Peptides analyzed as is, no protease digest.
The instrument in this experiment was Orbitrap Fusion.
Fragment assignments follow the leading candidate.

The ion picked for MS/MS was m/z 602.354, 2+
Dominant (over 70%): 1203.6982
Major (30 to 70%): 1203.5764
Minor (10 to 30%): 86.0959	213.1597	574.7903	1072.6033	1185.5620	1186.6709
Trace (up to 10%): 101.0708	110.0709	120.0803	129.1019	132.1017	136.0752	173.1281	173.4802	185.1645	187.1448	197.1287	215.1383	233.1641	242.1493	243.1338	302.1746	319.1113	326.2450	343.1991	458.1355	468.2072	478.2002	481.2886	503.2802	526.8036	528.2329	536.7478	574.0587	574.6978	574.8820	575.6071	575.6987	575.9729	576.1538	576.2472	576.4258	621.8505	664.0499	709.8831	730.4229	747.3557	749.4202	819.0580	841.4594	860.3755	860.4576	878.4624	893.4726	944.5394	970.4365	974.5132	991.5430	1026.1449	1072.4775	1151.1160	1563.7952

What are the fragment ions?
132.10: y1 +L
503.28: y4 +DKQ
749.42: y6 +FV
878.46: y7 +E
991.54: y8 +I
213.16: b2 +VL
326.25: b3 +I
944.54: b8
1072.60: b9 +Q
242.15: y2-H2O
243.13: y2-NH3
860.46: y7-H2O
974.51: y8-NH3
185.16: a2
1203.70: prec
343.20: internal VDK
86.10: L/I immonium
101.07: Q immonium
120.08: F immonium

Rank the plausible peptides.
1. VLIEFVDKQL (firm)

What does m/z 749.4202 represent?
The ion y6 accounts for m/z 749.4202: the last 6 residues (FVDKQL), charge 1+.

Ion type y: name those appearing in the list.
y1, y4, y6, y7 and y8.

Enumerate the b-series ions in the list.
b2, b3, b8 and b9.